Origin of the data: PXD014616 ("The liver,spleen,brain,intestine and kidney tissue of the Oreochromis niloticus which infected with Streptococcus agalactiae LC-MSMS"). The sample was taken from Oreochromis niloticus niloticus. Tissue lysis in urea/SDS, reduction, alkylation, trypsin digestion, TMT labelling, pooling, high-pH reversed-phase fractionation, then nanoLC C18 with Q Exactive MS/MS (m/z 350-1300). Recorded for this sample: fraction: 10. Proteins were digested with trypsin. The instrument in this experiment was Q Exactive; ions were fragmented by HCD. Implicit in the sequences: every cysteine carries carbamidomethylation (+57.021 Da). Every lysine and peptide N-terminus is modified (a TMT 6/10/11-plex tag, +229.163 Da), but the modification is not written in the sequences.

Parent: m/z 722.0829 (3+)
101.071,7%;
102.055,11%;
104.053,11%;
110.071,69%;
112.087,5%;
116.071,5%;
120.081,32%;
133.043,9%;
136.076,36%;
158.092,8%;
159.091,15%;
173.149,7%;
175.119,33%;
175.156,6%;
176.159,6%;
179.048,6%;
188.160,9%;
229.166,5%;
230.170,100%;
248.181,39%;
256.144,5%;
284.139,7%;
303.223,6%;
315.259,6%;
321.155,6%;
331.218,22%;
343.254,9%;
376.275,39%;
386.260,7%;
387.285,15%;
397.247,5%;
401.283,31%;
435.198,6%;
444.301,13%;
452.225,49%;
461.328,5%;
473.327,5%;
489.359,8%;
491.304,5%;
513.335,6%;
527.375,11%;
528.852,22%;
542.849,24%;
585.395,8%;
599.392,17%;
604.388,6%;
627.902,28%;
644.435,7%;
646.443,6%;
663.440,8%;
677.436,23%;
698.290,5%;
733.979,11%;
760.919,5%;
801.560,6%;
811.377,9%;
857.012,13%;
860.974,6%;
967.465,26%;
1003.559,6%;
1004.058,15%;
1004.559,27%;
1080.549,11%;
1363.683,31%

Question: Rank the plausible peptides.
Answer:
  TIKPWLGVLMDNYR (99%)

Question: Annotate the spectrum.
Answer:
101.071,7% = ?;
102.055,11% = ?;
104.053,11% = M immonium;
110.071,69% = ?;
112.087,5% = R-17 immonium;
116.071,5% = ?;
120.081,32% = ?;
133.043,9% = ?;
136.076,36% = Y immonium;
158.092,8% = y1-17;
159.091,15% = W immonium;
173.149,7% = ?;
175.119,33% = y1;
175.156,6% = ?;
176.159,6% = ?;
179.048,6% = ?;
188.160,9% = ?;
229.166,5% = ?;
230.170,100% = cleaved tag;
248.181,39% = ?;
256.144,5% = internal-PW-28;
284.139,7% = internal-PW;
303.223,6% = a1;
315.259,6% = ?;
321.155,6% = y2-17;
331.218,22% = b1;
343.254,9% = ?;
376.275,39% = ?;
386.260,7% = ?;
387.285,15% = ?;
397.247,5% = ?;
401.283,31% = b3(2+);
435.198,6% = y3-17;
444.301,13% = b2;
452.225,49% = y3;
461.328,5% = ?;
473.327,5% = ?;
489.359,8% = ?;
491.304,5% = ?;
513.335,6% = ?;
527.375,11% = ?;
528.852,22% = ?;
542.849,24% = b5(2+);
585.395,8% = ?;
599.392,17% = b6(2+);
604.388,6% = ?;
627.902,28% = b7(2+);
644.435,7% = ?;
646.443,6% = ?;
663.440,8% = ?;
677.436,23% = b8(2+);
698.290,5% = y5;
733.979,11% = b9(2+);
760.919,5% = ?;
801.560,6% = b3;
811.377,9% = y6;
857.012,13% = b11(2+);
860.974,6% = y12(2+);
967.465,26% = y8;
1003.559,6% = ?;
1004.058,15% = ?;
1004.559,27% = ?;
1080.549,11% = y9;
1363.683,31% = y11

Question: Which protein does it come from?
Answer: Probable serine carboxypeptidase CPVL (CPVL, A0A669DSV6), residues 383 to 396.

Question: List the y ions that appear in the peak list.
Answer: y1, y3, y5, y6, y8, y9, y11 and y12.